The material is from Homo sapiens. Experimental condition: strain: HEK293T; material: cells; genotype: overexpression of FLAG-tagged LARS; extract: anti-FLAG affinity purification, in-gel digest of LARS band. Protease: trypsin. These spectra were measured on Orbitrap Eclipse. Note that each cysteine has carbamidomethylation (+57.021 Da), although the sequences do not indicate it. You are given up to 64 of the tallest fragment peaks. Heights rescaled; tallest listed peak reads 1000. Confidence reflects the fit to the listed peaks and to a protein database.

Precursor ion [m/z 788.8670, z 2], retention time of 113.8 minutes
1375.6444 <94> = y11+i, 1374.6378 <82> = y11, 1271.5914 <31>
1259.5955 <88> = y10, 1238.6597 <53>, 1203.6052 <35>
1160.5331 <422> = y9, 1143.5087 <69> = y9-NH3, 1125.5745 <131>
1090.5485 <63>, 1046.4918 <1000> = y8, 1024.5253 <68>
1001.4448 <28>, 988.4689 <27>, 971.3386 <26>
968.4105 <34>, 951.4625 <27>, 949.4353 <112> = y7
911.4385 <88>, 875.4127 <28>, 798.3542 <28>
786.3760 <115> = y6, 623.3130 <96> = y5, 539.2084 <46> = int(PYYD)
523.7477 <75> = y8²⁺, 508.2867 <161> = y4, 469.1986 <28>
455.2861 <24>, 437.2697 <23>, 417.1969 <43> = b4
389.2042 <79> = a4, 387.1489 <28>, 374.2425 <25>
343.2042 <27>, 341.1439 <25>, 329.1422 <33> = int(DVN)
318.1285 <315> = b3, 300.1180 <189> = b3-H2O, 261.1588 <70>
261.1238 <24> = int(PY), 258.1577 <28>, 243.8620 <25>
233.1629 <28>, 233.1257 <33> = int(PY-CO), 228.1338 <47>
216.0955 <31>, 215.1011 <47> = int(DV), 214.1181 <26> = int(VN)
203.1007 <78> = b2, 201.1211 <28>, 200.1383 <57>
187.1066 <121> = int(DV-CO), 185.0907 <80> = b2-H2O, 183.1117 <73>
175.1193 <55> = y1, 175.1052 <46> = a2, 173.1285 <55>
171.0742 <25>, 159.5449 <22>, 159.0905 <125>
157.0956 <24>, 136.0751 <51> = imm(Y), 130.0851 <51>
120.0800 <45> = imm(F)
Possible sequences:
#1 TTDVNPYYDSFVR | very strong
Chemical formula: C71H101N17O24 | Theoretical neutral mass: 1575.7205 Da | Matched intensity: 70% | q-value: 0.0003 | Taxon: Homo sapiens | Observed mass: 1575.719 Da | Residues whose order the peaks leave open: S10-V12